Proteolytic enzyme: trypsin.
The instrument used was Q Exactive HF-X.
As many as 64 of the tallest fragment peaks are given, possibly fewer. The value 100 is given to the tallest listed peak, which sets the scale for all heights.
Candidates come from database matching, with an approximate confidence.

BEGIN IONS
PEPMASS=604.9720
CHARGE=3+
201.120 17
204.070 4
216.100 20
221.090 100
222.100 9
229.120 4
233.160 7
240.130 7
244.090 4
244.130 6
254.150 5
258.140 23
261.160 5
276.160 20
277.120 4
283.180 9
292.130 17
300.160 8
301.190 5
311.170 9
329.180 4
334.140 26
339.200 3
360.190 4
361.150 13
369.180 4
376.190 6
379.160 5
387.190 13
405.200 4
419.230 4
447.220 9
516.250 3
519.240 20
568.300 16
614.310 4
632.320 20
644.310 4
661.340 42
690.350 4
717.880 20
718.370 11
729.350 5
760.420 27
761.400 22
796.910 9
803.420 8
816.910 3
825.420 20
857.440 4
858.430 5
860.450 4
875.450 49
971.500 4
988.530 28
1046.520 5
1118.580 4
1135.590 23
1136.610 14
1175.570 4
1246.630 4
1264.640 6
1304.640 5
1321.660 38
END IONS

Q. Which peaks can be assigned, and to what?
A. 221.090 -> b2, 875.450 -> y7, 661.340 -> y11++, 1321.660 -> y11, 988.530 -> y8, 760.420 -> y6, 334.140 -> internal GEF, 258.140 -> y2-H2O, 1135.590 -> y9, 761.400 -> y13++, 825.420 -> y15++, 519.240 -> y4, 276.160 -> y2, 632.320 -> y5, 717.880 -> y12++, 292.130 -> b3, 568.300 -> y9++, 387.190 -> y3-H2O, 361.150 -> b4-H2O, 447.220 -> internal IGEF, 796.910 -> y14++, 1264.640 -> y10, 244.130 -> internal DK, 1304.640 -> y11-NH3, 858.430 -> y7-NH3, 379.160 -> b4, 261.160 -> internal FI, 1246.630 -> y10-H2O, 405.200 -> y3, 614.310 -> y5-H2O, 244.090 -> internal NE, 229.120 -> internal ID, 277.120 -> internal EF, 971.500 -> y8-NH3, 329.180 -> internal GASI, 857.440 -> y7-H2O, 1118.580 -> y9-NH3, 816.910 -> y15-NH3++

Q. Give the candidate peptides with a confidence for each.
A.
1. YGASIGEFIDKLNEEK (0.99)

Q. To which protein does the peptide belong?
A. ATP synthase peripheral stalk subunit b, mitochondrial (Atp5pb, P19511), residues 116 to 131.

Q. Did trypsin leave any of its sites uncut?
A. The count is 1, after K11.